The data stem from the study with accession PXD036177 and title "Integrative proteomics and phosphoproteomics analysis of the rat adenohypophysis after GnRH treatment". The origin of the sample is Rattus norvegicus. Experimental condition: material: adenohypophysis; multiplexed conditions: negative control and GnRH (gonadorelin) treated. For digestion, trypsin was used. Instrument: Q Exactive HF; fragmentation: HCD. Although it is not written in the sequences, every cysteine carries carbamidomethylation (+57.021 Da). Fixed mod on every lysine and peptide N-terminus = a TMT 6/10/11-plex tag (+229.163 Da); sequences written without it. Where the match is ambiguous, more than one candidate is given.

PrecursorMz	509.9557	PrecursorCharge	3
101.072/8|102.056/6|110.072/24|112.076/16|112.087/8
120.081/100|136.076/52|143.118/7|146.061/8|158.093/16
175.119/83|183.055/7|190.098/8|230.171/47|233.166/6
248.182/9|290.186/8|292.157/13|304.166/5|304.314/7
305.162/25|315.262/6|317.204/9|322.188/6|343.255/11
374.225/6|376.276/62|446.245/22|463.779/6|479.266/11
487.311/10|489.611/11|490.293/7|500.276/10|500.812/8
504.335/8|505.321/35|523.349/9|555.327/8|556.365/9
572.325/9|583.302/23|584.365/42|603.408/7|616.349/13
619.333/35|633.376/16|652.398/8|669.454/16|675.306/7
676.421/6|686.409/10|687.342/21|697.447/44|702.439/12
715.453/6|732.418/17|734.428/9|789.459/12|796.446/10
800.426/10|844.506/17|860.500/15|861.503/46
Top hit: LM[Oxidation]EIYQEK
Confidence in the match: firm, 99%
Lower-ranked matches: none found
Formula: C63[13C]8H116N12[15N]2O20S
Monoisotopic mass: 1526.8420 Da
Precursor mass error: +2.1 ppm
Explained intensity: 30%
Bonds covered: 7 of 7
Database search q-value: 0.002
Order not fixed by the main ion series: none
Fragment assignments: 376.28: y1; 505.32: y2; 633.38: y3; 796.45: y4; 343.26: b1; 490.29: b2; 619.33: b3; 732.42: b4; 487.31: y2-H2O; 616.35: y3-NH3; 315.26: a1; 101.07: Imm-Q; 102.06: Imm-E; 136.08: Imm-Y; 230.17: cleaved tag